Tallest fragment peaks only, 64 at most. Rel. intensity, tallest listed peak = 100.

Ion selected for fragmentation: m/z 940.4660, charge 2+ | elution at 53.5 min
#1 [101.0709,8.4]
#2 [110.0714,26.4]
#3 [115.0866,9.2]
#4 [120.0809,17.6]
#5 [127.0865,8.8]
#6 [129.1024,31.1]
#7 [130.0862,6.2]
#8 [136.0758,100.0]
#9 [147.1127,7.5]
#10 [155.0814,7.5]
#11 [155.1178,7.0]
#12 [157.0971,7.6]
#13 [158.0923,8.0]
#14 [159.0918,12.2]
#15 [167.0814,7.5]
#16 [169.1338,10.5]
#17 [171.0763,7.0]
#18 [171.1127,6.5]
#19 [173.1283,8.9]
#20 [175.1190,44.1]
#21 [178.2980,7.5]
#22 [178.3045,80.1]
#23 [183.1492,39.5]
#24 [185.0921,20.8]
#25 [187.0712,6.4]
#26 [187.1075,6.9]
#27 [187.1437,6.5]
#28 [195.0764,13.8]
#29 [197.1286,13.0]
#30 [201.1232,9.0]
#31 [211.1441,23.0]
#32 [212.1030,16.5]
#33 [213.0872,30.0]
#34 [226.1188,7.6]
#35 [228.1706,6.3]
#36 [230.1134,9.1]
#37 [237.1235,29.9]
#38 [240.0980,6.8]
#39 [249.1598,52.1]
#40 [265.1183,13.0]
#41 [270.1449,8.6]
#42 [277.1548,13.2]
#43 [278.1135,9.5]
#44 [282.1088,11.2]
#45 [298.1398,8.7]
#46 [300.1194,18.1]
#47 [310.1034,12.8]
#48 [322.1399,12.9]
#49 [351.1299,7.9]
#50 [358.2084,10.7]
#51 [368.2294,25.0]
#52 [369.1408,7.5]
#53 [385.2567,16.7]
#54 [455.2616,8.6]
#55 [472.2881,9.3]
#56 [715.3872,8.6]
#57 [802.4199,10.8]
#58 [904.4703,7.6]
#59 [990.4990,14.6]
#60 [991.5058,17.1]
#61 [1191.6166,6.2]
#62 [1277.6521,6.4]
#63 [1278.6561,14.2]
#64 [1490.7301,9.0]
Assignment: LYNPDSSLSTSGWSPLR (confidence 99%)
Elemental formula: C83H126N22O28; Precursor error: +3.3 ppm; Intensity explained: 37%; Bond coverage: 8 of 16; Protein: Hemocytin (O3P69_017069, A0AAW0TU39); Taxon: Scylla paramamosain; Order taken from the database: L1-Y2, N3-D5, S6-L8, S9-T10, G12-W13, P15-L16
Annotated peaks: 175.12: y1, 385.26: y3, 472.29: y4, 715.39: y6, 802.42: y7, 990.50: y9, 1277.65: y12, 277.15: b2, 158.09: y1-NH3, 368.23: y3-NH3, 455.26: y4-NH3, 249.16: a2, 282.11: internal PDS-H2O, 300.12: internal PDS, 136.08: immonium Y, 159.09: immonium W, 991.51: y9 iso1

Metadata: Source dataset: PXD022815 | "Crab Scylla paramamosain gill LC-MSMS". Taxonomy: Scylla paramamosain. Digestion: trypsin. Instrument: Orbitrap Fusion Lumos, HCD.